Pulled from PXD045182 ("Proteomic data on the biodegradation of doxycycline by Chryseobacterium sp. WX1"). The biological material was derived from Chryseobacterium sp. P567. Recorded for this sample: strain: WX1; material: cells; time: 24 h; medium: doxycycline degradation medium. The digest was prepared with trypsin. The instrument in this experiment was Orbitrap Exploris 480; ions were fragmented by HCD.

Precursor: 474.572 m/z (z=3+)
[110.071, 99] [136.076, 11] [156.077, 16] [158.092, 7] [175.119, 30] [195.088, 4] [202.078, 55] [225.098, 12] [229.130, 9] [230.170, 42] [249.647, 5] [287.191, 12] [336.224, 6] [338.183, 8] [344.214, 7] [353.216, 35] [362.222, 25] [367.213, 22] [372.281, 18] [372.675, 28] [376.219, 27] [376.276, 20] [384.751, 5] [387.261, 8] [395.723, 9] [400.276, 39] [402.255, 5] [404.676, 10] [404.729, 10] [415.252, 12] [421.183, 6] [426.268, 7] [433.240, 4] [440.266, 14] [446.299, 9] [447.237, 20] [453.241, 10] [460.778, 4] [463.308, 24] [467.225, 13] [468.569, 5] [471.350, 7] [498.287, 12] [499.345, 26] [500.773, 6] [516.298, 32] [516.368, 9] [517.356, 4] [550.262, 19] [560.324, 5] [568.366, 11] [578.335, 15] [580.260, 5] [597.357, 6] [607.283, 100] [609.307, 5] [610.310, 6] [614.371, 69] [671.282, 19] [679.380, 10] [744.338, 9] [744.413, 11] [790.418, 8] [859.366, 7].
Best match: (tmt)-GIVN(deam)HGM(ox)YER - confident
Modifications: a TMT 6/10/11-plex tag on the N-terminus, deamidation on N4 and oxidation on M7
Chemical formula: C58[13C]4H97N16[15N]O19S
Theoretical neutral mass: 1420.6972 Da
Intensity explained: 58%
Cleavages seen: 8 of 9
Precursor neutral mass: 1420.694 Da
Order not shown by the fragments: Y8-E9
Marked peaks:
[110.071, 99](immonium H) [136.076, 11](immonium Y) [156.077, 16](?) [158.092, 7](y1-NH3) [175.119, 30](y1) [195.088, 4](?) [202.078, 55](?) [225.098, 12](?) [229.130, 9](?) [230.170, 42](cleaved tag) [249.647, 5](?) [287.191, 12](b1) [336.224, 6](?) [338.183, 8](?) [344.214, 7](?) [353.216, 35](?) [362.222, 25](?) [367.213, 22](b5-H2O++) [372.281, 18](a2) [372.675, 28](y6-CH4SO++) [376.219, 27](b5++) [376.276, 20](?) [384.751, 5](?) [387.261, 8](?) [395.723, 9](b6-H2O++) [400.276, 39](b2) [402.255, 5](?) [404.676, 10](y6++) [404.729, 10](b6++) [415.252, 12](?) [421.183, 6](?) [426.268, 7](?) [433.240, 4](?) [440.266, 14](?) [446.299, 9](?) [447.237, 20](?) [453.241, 10](prec-CH4SO+++) [460.778, 4](?) [463.308, 24](?) [467.225, 13](y3) [468.569, 5](prec-H2O+++) [471.350, 7](a3) [498.287, 12](?) [499.345, 26](b3) [500.773, 6](?) [516.298, 32](?) [516.368, 9](?) [517.356, 4](?) [550.262, 19](y4-CH4SO) [560.324, 5](?) [568.366, 11](?) [578.335, 15](?) [580.260, 5](?) [597.357, 6](?) [607.283, 100](y5-CH4SO) [609.307, 5](?) [610.310, 6](?) [614.371, 69](b4) [671.282, 19](y5) [679.380, 10](?) [744.338, 9](y6-CH4SO) [744.413, 11](?) [790.418, 8](?) [859.366, 7](y7-CH4SO).